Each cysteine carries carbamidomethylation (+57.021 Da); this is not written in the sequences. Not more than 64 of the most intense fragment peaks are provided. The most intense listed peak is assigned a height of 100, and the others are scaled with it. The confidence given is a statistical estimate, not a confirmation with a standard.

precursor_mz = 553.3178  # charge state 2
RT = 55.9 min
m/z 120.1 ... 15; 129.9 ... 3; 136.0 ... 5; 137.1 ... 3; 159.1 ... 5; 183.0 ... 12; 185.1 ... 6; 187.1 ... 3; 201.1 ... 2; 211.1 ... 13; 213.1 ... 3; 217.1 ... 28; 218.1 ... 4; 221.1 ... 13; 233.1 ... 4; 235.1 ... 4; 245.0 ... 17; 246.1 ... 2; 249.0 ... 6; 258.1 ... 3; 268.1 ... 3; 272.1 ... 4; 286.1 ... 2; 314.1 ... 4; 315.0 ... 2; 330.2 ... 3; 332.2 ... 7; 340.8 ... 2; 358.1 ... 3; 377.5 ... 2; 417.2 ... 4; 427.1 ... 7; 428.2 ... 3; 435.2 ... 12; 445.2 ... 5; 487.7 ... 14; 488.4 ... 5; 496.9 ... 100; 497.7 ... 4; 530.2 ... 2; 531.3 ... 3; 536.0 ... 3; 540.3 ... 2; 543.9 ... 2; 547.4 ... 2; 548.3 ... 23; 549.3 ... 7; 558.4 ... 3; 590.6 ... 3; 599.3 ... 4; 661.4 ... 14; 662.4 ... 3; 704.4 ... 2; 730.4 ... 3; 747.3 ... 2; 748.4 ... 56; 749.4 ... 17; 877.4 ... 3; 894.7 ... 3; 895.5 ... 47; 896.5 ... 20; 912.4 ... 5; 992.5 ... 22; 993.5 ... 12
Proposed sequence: IPFSILYSR[Label:13C(6)15N(4)] [0.99]
PTMs: a heavy SILAC label on R9 | Theoretical neutral mass: 1104.6207 Da | Bond coverage: 8 of 8 | Observed mass: 1104.621 Da | Residues whose order the peaks leave open: none
Ion assignments:
* 120.1 = immonium F
* 136.0 = immonium Y
* 183.0 = a2
* 185.1 = y1
* 211.1 = b2
* 272.1 = y2
* 330.2 = a3
* 358.1 = b3
* 427.1 = b4-H2O
* 435.2 = y3
* 445.2 = b4
* 487.7 = y8-H2O^2
* 496.9 = y8^2
* 531.3 = y4-NH3
* 540.3 = b5-H2O
* 548.3 = y4
* 549.3 = y4 iso1
* 558.4 = b5
* 661.4 = y5
* 662.4 = y5 iso1
* 730.4 = y6-H2O
* 748.4 = y6
* 749.4 = y6 iso1
* 877.4 = y7-H2O
* 895.5 = y7
* 896.5 = y7 iso1
* 992.5 = y8
* 993.5 = y8 iso1

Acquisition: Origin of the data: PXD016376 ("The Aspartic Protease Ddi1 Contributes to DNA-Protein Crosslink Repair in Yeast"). Source organism: Saccharomyces cerevisiae. Chromatin pellets in 8 M urea, reduced/alkylated, Benzonase plus LysC then trypsin digestion, C18 desalting; 50 cm C18 nano-LC (nLC1000) on Orbitrap Fusion, HCD/EThcD fragmentation, ion-trap MS/MS, SILAC quantification. Sample details: material: chromatin fraction. Digestion enzyme: trypsin. Which instrument and fragmentation? Orbitrap Fusion and HCD. Fragments were measured at unit resolution, so match them within 0.5 m/z.